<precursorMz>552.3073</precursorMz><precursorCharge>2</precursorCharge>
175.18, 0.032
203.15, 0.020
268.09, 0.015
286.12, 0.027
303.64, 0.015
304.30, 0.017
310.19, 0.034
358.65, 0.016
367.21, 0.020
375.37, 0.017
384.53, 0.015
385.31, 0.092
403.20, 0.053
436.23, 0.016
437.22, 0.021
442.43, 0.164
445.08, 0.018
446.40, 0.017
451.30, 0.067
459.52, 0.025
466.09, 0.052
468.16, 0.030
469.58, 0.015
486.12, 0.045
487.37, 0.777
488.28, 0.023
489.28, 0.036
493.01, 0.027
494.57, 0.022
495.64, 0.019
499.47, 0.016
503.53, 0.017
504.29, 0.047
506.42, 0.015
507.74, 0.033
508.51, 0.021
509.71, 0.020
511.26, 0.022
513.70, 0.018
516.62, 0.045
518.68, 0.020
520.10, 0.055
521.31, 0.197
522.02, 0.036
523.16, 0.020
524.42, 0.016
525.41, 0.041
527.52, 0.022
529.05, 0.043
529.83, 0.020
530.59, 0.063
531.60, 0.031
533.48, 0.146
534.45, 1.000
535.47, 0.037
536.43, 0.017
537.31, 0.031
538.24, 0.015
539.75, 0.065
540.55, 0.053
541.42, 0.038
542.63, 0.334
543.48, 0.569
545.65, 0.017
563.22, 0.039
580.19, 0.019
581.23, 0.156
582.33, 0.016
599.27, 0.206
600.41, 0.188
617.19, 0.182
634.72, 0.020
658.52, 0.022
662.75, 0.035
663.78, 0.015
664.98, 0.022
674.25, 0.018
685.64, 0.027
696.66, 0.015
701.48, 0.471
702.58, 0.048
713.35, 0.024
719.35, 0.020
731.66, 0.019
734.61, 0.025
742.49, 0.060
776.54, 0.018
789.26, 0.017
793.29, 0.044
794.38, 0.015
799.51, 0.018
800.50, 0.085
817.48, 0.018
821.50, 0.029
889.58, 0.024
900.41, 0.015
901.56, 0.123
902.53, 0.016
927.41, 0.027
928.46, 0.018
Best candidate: TTTVTIPNTR (99%)
Modifications: none
Chemical formula: C46H82N14O17
Theoretical neutral mass: 1102.5982 Da
Explained intensity: 43%
Bond coverage: 5 of 9
Precursor neutral mass: 1102.600 Da
Order not fixed by the main ion series: P7-R10
Interpreted peaks:
- 203.15: b2
- 286.12: b3-18
- 385.31: b4-18
- 403.20: b4
- 442.43: y8-18^2+
- 451.30: y8^2+
- 487.37: y4
- 488.28: y4 M+1
- 504.29: b5
- 543.48: p-18^2+
- 599.27: b6-18
- 600.41: y5
- 701.48: y6
- 702.58: y6 M+1
- 800.50: y7
- 901.56: y8
- 902.53: y8 M+1

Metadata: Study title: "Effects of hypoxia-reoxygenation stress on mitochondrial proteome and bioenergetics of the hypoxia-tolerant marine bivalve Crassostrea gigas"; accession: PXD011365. The biological source of the sample is Magallana gigas. Recorded for this sample: material: gill mitochondria. Proteins were cut into peptides with trypsin. The data were collected using CID fragmentation. Expect fragment mass errors of up to 0.5 m/z.